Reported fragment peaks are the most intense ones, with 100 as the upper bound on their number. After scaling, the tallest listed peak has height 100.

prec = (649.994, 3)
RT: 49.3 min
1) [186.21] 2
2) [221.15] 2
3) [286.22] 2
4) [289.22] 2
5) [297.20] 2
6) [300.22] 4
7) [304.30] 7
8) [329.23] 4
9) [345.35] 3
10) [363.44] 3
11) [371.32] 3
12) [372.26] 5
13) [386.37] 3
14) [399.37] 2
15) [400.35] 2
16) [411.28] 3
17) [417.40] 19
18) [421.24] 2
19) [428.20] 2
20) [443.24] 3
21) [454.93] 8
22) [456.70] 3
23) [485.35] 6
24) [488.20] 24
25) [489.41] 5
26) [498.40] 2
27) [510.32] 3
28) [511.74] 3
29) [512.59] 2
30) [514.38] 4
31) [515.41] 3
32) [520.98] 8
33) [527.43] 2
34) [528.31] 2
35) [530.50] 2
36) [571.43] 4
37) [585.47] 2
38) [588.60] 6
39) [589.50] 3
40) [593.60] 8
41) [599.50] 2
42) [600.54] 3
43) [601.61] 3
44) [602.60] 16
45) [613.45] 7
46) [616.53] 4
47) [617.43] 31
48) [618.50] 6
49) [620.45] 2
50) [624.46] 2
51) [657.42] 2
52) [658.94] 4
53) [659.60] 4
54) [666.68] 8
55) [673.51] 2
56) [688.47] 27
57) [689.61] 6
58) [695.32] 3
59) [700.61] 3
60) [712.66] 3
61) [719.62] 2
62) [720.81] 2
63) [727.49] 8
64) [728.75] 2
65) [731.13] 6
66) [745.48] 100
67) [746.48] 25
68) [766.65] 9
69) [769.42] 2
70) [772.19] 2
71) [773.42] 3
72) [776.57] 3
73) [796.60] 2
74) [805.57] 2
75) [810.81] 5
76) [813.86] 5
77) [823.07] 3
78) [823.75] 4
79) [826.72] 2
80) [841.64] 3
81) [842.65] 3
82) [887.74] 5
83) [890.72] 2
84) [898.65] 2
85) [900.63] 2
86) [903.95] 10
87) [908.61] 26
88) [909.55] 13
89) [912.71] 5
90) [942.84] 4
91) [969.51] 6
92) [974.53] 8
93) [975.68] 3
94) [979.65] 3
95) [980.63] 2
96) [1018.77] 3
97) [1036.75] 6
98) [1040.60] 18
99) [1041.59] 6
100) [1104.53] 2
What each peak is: 745.48 = y7, 617.43 = y5, 688.47 = y6, 908.61 = y8, 746.48 = y7 isotope, 488.20 = y4, 417.40 = y3, 1040.60 = b12, 602.60 = b13(2+) or y12-H2O(2+), 909.55 = y8 isotope, 903.95 = y18(2+), 766.65 = b17(2+), 454.93 = y8(2+), 520.98 = b12(2+), 613.45 = b6, 304.30 = y2, 1041.59 = b12 isotope, 689.61 = y6 isotope, 969.51 = b11, 485.35 = b11(2+), 618.50 = y5 isotope, 329.23 = b3, 514.38 = b5, 979.65 = y9, 386.37 = b4, 399.37 = y3-H2O, 286.22 = y2-H2O, 980.63 = y9 isotope
First choice: AAWGKVGGNAGAYGAEALER
P(correct): 99%
Molecular formula: C85H130N26O27
Bonds covered: 13 of 19
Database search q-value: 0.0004
Stretches of unproven order: G7-G11, E19-R20

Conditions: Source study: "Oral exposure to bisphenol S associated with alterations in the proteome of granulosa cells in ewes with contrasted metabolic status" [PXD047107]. Sampled organism(s): Ovis aries. The study examines how chronic oral bisphenol S exposure (0 or 50 µg/kg/day) affects the granulosa cell proteome of ewes on restricted or well-fed diets, in a 2x2 design with 4 pooled biological replicates per group. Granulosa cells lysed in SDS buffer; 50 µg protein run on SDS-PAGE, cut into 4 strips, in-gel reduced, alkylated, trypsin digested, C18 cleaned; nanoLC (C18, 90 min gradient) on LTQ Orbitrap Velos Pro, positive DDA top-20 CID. Digest: trypsin. The mass spectrometer used for acquisition was LTQ Orbitrap Velos. Fragment masses are of low resolution, good to about 0.5 m/z.